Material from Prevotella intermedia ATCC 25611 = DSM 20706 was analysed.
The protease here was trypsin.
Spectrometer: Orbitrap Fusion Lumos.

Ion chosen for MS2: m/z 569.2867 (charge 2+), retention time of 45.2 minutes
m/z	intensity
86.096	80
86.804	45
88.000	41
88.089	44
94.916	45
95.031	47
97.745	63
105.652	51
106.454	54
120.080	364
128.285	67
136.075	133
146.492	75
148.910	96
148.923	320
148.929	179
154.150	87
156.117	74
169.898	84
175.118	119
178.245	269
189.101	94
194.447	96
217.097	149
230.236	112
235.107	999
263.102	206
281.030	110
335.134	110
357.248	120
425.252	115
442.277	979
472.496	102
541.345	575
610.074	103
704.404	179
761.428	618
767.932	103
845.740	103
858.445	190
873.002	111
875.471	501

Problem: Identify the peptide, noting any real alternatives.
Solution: DFNGYVPGIR
Assignment confidence: 0.99

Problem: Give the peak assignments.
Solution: 235.107 = a2 | 442.277 = y4 | 761.428 = y7 | 541.345 = y5 | 875.471 = y8 | 120.080 = F immonium | 263.102 = b2 | 858.445 = y8-NH3 | 704.404 = y6 | 136.075 = Y immonium | 175.118 = y1 | 425.252 = y4-NH3 | 335.134 = NGY internal | 86.096 = L/I immonium